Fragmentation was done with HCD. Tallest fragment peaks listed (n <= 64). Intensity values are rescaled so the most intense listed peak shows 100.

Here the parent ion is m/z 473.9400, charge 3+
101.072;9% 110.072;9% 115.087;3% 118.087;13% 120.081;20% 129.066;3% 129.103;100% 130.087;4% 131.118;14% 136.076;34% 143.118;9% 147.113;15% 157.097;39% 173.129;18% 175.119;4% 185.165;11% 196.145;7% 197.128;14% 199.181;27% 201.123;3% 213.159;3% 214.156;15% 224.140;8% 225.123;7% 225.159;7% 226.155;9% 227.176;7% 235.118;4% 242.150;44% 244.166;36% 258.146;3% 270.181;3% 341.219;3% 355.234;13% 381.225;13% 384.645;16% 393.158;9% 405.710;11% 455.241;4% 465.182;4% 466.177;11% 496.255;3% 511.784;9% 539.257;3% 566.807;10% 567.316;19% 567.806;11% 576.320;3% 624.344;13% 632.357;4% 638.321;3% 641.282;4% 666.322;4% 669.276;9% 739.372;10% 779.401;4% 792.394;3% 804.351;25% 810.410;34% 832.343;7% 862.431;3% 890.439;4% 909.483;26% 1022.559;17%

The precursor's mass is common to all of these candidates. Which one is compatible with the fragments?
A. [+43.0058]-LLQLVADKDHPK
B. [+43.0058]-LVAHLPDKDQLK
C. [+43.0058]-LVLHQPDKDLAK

Answer A: [+43.0058]-LLQLVADKDHPK.

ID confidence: 0.90
Annotation:
m/z 101.072: imm. Q
m/z 110.072: imm. H
m/z 129.103: a1
m/z 130.087: y1-NH3
m/z 147.113: y1
m/z 157.097: b1
m/z 185.165: LV-CO internal
m/z 213.159: LV internal
m/z 214.156: LQ-CO internal
m/z 226.155: y2-H2O
m/z 235.118: HP internal
m/z 242.150: LQ internal
m/z 244.166: y2
m/z 270.181: b2
m/z 341.219: QLV internal
m/z 355.234: LQL internal
m/z 381.225: y3
m/z 405.710: y7++
m/z 455.241: y8++
m/z 496.255: y4
m/z 511.784: y9++
m/z 566.807: y10-H2O++
m/z 624.344: y5
m/z 632.357: y11++
m/z 739.372: y6
m/z 792.394: y7-H2O
m/z 810.410: y7
m/z 909.483: y8
m/z 1022.559: y9